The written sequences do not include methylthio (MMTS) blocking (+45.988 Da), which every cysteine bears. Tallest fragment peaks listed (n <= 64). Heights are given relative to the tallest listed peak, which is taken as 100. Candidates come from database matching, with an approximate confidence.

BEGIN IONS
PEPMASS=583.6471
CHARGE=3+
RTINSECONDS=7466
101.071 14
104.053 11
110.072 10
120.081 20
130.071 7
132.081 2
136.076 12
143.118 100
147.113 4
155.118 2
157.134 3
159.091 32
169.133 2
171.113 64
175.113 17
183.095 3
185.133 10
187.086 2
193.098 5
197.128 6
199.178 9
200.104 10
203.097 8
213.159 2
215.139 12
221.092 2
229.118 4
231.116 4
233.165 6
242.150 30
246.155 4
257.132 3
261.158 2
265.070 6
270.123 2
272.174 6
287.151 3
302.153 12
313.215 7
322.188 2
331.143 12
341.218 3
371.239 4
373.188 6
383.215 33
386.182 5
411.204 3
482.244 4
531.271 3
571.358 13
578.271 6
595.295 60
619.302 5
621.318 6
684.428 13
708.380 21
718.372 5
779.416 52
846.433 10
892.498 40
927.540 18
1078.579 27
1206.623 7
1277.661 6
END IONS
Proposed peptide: AVAVMAQWLALPDHAR
Probability correct: 99%
Modifications: none; Protein match: Enoyl-CoA delta isomerase 1, mitochondrial (ECI1, A0A8V0YYX3); Organism: Gallus gallus
Matched peaks: 246.16: y2+ +AR, 383.22: y3+ +H, 595.30: y5+ +PD, 708.38: y6+ +L, 779.42: y7+ +A, 892.50: y8+ +L, 1078.58: y9+ +W, 171.11: b2+ +AV, 242.15: b3+ +A, 341.22: b4+ +V, 578.27: y5-NH3+, 143.12: a2+, 200.10: int AQ, 231.12: int VM, 302.15: int AVM, 331.14: int MAQ, 373.19: int AVMA, 386.18: int AQW, 101.07: imm. Q, 104.05: imm. M, 110.07: imm. H, 159.09: imm. W

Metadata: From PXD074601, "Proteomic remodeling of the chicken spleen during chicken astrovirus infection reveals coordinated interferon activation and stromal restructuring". The sample material stems from Gallus gallus. Conditions of this sample: strain: specific-pathogen-free White Leghorn; material: spleen; time: 4 days post-infection. Protein digestion was performed with trypsin. These spectra were measured on Q Exactive.